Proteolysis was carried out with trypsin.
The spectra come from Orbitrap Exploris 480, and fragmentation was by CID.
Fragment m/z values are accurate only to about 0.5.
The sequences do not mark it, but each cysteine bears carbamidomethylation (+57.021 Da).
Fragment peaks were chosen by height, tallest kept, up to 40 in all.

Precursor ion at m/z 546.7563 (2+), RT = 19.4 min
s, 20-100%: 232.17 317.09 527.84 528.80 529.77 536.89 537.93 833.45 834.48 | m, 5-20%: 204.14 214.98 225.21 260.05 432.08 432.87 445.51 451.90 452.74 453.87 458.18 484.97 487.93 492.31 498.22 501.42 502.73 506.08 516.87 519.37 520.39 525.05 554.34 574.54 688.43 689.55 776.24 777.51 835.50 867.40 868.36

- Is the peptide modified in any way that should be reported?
  None to report.

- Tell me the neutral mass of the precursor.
  Computed: 1091.498 Da. Method: (m/z − 1.00728) × 2.

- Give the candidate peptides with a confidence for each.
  {"CVGSDEQLGK": "99%"}

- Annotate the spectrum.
  204.14 (y(2)+), 689.55 (y(6)+), 833.45 (y(8)+), 260.05 (b(2)+), 519.37 (b(5)+), 232.17 (a(2)+), 317.09 (b(3)+ or y(3)+), 537.93 (precursor-H2O++), 520.39 (b(5)+ isotope), 834.48 (y(8)+ isotope)